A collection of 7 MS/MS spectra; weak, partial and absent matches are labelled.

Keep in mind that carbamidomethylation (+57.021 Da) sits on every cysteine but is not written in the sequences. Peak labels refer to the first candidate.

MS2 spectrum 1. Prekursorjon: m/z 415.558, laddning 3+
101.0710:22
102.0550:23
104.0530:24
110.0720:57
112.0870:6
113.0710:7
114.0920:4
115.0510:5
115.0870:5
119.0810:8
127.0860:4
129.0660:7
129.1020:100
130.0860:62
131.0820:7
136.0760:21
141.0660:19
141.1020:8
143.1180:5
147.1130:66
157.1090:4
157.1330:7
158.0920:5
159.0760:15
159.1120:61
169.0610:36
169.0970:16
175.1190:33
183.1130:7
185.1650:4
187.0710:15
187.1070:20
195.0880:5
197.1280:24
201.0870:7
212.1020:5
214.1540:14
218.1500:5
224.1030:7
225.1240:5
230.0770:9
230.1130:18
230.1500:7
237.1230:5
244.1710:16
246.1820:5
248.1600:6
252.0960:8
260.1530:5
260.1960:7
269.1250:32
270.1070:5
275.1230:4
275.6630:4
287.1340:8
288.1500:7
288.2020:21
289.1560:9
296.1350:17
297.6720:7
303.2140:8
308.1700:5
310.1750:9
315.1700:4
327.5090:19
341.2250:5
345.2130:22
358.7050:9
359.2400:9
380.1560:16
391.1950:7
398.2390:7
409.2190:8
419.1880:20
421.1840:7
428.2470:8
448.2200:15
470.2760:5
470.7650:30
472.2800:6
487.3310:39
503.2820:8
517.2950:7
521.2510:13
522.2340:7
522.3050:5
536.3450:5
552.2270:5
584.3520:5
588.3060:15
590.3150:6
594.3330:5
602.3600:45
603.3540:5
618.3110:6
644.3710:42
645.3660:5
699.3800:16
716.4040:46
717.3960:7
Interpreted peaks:
147.11 y1 +K
303.21 y2 +R
487.33 y4 +AL
244.17 y4++
602.36 y5 +D
716.40 y6 +N
358.71 y6++
187.07 b2 +EG
129.10 y1-H2O
130.09 y1-NH3
584.35 y5-H2O
699.38 y6-NH3
470.28 y8-H2O++
470.77 y8-NH3++
169.06 b2-H2O
270.11 b3-H2O
102.06 a1
159.08 a2
269.13 internal GTQ-H2O
287.13 internal GTQ
101.07 imm. Q
112.09 imm. R-NH3
Potential peptides:
#1 EGTQINDALRK	confident
Elemental formula: C51H89N17O19 | Share of listed intensity explained: 41% | Order not fixed by the main ion series: E1-G2, T3-I5, A8-L9

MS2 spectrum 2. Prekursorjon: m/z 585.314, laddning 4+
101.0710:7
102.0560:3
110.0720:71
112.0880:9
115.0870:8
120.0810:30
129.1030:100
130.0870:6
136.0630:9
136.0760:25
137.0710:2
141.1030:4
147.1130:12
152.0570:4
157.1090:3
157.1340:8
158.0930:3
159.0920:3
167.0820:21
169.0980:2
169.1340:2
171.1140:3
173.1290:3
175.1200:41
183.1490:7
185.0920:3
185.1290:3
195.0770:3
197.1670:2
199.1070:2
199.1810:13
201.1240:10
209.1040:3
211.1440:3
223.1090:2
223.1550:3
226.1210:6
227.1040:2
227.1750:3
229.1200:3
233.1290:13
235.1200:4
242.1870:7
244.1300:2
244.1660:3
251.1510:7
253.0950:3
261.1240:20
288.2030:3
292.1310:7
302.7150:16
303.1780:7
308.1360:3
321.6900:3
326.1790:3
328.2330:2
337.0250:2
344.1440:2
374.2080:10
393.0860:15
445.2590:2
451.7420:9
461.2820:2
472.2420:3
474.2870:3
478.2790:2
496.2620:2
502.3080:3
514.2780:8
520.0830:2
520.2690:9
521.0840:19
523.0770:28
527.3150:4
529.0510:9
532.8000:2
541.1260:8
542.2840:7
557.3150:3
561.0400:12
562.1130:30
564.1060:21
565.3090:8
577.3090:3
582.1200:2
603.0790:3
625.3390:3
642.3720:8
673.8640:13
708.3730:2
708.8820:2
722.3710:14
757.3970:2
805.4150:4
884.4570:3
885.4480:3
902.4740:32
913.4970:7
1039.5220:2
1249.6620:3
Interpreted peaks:
175.12 y1 +R
461.28 y4 +ASK
805.42 y7 +SEQ
902.47 y8 +P
451.74 y8++
1039.52 y9 +H
520.27 y9++
1249.66 y11 +PL
625.34 y11++
673.86 y12++ +P
227.18 b2 +LL
157.11 y1-H2O
158.09 y1-NH3
884.46 y8-H2O
885.45 y8-NH3
708.37 y13-H3PO4++
169.13 b3-H2O++
199.18 a2
374.21 internal PYL
445.26 internal PPLH
101.07 imm. Q
102.06 imm. E
110.07 imm. H
112.09 imm. R-NH3
136.08 imm. Y
Potential peptides:
#1 LLKPYLPS[Phospho]PPLHPSEQASKR	leaning
#2 LLKPY[Phospho]LPSPPLHPSEQASKR	doubtful

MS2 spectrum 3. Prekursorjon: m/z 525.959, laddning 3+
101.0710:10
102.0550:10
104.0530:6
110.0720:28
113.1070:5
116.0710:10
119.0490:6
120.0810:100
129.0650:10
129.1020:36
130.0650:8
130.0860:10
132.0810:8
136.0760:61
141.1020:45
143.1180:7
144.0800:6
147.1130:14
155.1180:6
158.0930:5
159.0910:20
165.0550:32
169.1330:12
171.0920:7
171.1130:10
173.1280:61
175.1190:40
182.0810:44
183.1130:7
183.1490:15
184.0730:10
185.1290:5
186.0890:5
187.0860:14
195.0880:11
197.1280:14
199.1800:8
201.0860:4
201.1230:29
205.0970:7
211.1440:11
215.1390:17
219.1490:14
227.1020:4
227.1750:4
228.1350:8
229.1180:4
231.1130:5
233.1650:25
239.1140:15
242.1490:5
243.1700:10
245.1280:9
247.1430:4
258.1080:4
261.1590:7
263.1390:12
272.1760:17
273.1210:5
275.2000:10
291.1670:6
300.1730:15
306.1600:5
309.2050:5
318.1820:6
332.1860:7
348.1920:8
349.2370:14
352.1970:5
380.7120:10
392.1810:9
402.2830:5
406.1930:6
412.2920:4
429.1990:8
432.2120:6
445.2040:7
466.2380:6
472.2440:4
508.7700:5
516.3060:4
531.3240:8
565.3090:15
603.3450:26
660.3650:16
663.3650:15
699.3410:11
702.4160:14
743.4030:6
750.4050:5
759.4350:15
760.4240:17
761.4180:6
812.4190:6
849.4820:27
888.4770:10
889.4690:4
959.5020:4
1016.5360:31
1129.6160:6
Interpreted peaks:
175.12 y1 +R
402.28 y3 +VK
531.32 y4 +E
660.37 y5 +E
759.44 y6 +V
888.48 y7 +E
959.50 y8 +A
1016.54 y9 +G
508.77 y9++
1129.62 y10 +L
565.31 y10++
300.17 b2 +LW
158.09 y1-NH3
272.18 a2
242.15 internal LGA
258.11 internal GAE
318.18 internal FLG
429.20 internal AEVE
102.06 imm. E
120.08 imm. F
159.09 imm. W
Potential peptides:
#1 LWFLGAEVEEVKR	fairly confident
Elemental formula: C74H114N18O20 | Share of listed intensity explained: 26% | Order not fixed by the main ion series: L1-W2, V11-K12

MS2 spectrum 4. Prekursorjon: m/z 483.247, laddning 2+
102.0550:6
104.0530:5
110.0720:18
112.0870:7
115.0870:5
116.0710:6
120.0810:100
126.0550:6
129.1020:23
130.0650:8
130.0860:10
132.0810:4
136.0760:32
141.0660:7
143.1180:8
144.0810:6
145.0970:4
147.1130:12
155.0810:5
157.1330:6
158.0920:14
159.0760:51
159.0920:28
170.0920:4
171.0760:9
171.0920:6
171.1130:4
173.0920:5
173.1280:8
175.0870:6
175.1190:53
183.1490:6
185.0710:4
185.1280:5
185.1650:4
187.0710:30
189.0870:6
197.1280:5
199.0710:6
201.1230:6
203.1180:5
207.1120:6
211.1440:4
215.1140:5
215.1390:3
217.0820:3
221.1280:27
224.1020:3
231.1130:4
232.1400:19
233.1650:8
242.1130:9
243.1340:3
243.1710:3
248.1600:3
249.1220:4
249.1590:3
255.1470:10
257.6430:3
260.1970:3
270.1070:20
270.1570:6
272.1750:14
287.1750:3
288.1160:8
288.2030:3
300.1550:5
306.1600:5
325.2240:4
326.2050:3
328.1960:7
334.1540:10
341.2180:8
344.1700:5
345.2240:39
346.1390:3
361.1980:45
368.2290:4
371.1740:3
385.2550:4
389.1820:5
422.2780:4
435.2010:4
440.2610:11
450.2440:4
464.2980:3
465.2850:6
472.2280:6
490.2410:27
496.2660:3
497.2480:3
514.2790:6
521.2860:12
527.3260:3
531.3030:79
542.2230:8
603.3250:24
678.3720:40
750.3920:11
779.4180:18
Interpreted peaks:
175.12 y1 +R
232.14 y2 +G
345.22 y3 +L
531.30 y4 +W
678.37 y5 +F
779.42 y6 +T
187.07 b2 +DA
288.12 b3 +T
158.09 y1-NH3
215.11 y2-NH3
328.20 y3-NH3
514.28 y4-NH3
257.64 y4-NH3++
270.11 b3-H2O
159.08 a2
143.12 internal LG-CO
145.10 internal AT-CO
155.08 internal AT-H2O
171.11 internal LG
173.09 internal AT
221.13 internal TF-CO
231.11 internal TF-H2O
249.12 internal TF
306.16 internal FW-CO
334.15 internal FW
435.20 internal TFW
112.09 imm. R-NH3
120.08 imm. F
159.09 imm. W
Potential peptides:
#1 DATFWLGR	confident
Elemental formula: C45H64N12O12 | Share of listed intensity explained: 53% | Order not fixed by the main ion series: D1-A2

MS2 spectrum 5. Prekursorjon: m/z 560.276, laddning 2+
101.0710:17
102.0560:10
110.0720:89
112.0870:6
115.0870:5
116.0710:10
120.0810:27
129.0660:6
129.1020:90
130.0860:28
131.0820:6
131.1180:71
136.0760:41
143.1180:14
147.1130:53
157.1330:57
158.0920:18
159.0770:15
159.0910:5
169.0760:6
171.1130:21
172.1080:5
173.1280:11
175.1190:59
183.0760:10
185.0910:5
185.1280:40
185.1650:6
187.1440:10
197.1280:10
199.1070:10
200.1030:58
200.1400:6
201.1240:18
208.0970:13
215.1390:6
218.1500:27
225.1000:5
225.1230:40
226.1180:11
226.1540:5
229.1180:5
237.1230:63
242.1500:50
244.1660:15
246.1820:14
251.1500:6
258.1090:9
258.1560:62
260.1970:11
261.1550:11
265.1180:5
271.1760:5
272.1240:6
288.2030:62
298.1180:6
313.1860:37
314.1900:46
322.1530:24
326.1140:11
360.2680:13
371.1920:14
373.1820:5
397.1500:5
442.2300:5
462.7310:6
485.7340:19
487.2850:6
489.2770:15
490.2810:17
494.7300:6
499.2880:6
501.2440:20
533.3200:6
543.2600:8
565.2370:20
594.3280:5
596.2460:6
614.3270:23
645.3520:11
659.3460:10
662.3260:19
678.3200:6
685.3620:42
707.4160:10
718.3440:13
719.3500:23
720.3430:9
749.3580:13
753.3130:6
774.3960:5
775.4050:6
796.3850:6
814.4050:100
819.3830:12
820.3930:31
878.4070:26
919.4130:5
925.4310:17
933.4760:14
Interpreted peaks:
175.12 y1 +R
322.15 y2 +M[Oxidation]
565.24 y4 +QD
678.32 y5 +I
749.36 y6 +A
878.41 y7 +E
242.15 b2 +LQ
371.19 b3 +E
442.23 b4 +A
158.09 y1-NH3
258.16 y2-CH4SO
373.18 y3-CH4SO
501.24 y4-CH4SO
614.33 y5-CH4SO
685.36 y6-CH4SO
814.41 y7-CH4SO
494.73 y8-H2O++
225.12 b2-NH3
101.07 imm. Q
102.06 imm. E
112.09 imm. R-NH3
Potential peptides:
#1 LQEAIQDM[Oxidation]R	fairly confident
Elemental formula: C45H78N14O17S | Share of listed intensity explained: 29% | Order not fixed by the main ion series: L1-Q2, Q6-D7

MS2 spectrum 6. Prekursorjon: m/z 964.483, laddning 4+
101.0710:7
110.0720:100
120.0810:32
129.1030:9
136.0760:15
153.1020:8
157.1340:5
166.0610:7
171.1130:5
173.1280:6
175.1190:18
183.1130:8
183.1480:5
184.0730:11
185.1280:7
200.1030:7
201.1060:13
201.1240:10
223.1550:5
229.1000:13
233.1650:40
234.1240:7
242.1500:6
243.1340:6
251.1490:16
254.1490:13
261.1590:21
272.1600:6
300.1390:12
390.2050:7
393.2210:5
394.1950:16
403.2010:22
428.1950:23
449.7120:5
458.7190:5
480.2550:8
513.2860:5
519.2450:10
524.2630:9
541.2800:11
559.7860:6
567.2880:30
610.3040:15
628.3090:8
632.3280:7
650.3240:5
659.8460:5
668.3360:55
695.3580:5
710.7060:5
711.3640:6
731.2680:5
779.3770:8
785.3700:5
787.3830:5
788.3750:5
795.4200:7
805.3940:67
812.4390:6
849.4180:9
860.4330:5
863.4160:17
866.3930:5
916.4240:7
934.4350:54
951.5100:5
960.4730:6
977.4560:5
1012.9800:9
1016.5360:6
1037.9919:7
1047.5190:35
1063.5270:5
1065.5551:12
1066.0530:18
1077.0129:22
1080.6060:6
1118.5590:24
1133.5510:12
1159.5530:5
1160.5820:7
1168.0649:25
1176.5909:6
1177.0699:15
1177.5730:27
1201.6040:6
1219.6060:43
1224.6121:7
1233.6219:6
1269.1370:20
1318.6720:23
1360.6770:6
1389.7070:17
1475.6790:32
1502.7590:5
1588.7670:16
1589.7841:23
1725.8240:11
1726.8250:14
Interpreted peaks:
175.12 y1 +R
393.22 y3 +FA
480.26 y4 +S
567.29 y5 +S
668.34 y6 +T
805.39 y7 +H
403.20 y7++
934.44 y8 +E
1047.52 y9 +L
524.26 y9++
1118.56 y10 +A
559.79 y10++
1219.61 y11 +T
610.30 y11++
1318.67 y12 +V
659.85 y12++
1389.71 y13 +A
695.36 y13++
795.42 y15++ +SL
951.51 y18++ +AQL
1065.56 y20++ +PM
710.71 y20+++
261.16 b2 +FI
390.21 b3 +E
519.25 b4 +E
632.33 b5 +L
860.43 b7 +ID
1016.54 b8 +R
1475.68 b12
1588.77 b13 +L
1725.82 b14 +H
863.42 b14++
977.46 b16++ +PM
1012.98 b17++ +A
1077.01 b18++ +Q
1133.55 b19++ +L
1177.07 b20++ +S
1233.62 b21++ +L
1269.14 b22++ +A
650.32 y6-H2O
787.38 y7-H2O
788.38 y7-NH3
394.20 y7-H2O++
916.42 y8-H2O
458.72 y8-H2O++
1201.60 y11-H2O
1159.55 b9-NH3
628.31 b10-H2O++
1168.06 b20-H2O++
1224.61 b21-H2O++
233.17 a2
157.13 internal LA-CO
171.11 internal AV
173.13 internal LS-CO
183.11 internal LS-H2O
185.13 internal LA
200.10 internal AQ
201.11 internal PM-CO
201.12 internal LS
223.16 internal LH-CO
229.10 internal PM
242.15 internal QL
243.13 internal IE
251.15 internal LH
254.15 internal SLA-H2O
272.16 internal SLA
300.14 internal PMA
428.20 internal PMAQ
541.28 internal PMAQL
101.07 imm. Q
110.07 imm. H
120.08 imm. F
1066.05 y20++ 13C
1177.57 b20++ 13C
1726.83 b14 13C
Potential peptides:
#1 FIEELIDRCPSDLHPMAQLSLAVTALEHTSSFAR	confident
Elemental formula: C169H268N46O53S2 | Share of listed intensity explained: 87% | Order not fixed by the main ion series: F1-I2, I6-D7, C9-D12, P15-M16, F32-A33

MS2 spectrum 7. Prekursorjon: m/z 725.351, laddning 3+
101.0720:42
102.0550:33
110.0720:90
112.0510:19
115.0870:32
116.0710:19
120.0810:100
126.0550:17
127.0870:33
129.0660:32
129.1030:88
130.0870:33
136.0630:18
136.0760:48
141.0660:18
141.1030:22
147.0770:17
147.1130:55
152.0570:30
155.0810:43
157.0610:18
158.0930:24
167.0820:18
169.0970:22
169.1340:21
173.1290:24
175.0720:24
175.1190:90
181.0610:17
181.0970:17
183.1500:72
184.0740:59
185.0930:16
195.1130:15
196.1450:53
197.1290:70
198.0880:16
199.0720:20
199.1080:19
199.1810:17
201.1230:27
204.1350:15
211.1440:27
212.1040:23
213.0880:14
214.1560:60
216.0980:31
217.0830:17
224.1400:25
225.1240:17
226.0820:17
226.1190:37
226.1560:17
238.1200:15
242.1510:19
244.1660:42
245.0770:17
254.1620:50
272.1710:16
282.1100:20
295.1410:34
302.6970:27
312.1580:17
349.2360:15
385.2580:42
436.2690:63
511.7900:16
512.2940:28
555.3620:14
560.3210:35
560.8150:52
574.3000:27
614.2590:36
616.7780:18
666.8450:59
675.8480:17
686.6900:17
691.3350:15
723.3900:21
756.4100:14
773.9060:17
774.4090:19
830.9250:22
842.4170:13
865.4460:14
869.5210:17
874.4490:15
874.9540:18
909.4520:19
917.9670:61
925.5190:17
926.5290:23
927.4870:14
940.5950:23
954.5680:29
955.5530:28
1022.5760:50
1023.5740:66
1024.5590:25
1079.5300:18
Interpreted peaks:
175.12 y1 +R
842.42 y8
242.15 b2 +QL
158.09 y1-NH3
1079.53 y11-H3PO4
666.85 y13-H3PO4++
723.39 y14-H3PO4++
773.91 y15-H3PO4++
830.93 y16-H3PO4++
874.45 y17-H3PO4++
917.97 y18-H3PO4++
224.14 b2-H2O
225.12 b2-NH3
312.16 b3-NH3
101.07 a1
214.16 a2
120.08 imm. F
774.41 y15-H3PO4++ 13C
874.95 y17-H3PO4++ 13C
Potential peptides:
#1 QLSSNTLPRPAS[Phospho]FSASAFGR	leaning
#2 QLSSNTLPRPASFSAS[Phospho]AFGR	doubtful

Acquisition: Origin (species): Neurospora crassa. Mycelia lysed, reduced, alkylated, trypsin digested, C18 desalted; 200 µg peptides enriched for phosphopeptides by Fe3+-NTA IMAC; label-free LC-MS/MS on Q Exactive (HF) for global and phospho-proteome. Digestion enzyme: trypsin.